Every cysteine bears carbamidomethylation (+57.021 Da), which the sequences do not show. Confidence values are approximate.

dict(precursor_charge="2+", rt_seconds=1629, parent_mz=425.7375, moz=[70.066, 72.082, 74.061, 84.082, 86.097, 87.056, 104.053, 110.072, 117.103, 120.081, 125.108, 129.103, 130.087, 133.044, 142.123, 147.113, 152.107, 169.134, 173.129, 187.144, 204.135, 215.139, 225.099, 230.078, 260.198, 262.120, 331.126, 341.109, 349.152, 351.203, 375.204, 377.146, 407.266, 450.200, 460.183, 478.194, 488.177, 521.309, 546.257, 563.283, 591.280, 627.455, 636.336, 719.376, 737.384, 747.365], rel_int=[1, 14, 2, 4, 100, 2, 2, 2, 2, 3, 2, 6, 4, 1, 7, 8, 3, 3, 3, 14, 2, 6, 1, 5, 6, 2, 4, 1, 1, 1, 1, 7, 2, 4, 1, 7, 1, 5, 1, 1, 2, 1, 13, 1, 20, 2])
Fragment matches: y1 147.113, y2 260.198, y3 407.266, y4 521.309, y5 636.336, y6 737.384, b2 215.139, b5 591.280, y1-H2O 129.103, y1-NH3 130.087, y6-H2O 719.376, a2 187.144, a5 563.283, internal DN 230.078, internal NF 262.120, internal TDN 331.126, internal NFI 375.204, internal DNF 377.146, internal TDNF 478.194, Imm-T 74.061, Imm-K-NH3 84.082, Imm-L/I 86.097, Imm-N 87.056, Imm-F 120.081
Match: LTDNFIK
Match confidence: 0.99
Mods: none | Chemical formula: C39H63N9O12 | Monoisotopic mass: 849.4596 Da | Bonds covered: 6 of 6 | Protein match: Ribosome-recycling factor (frr, Q7N8P4)

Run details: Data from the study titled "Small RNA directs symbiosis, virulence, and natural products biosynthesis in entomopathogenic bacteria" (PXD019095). Derived from Photorhabdus laumondii. Proteins were cut into peptides with trypsin. Note that the instrument was Q Exactive.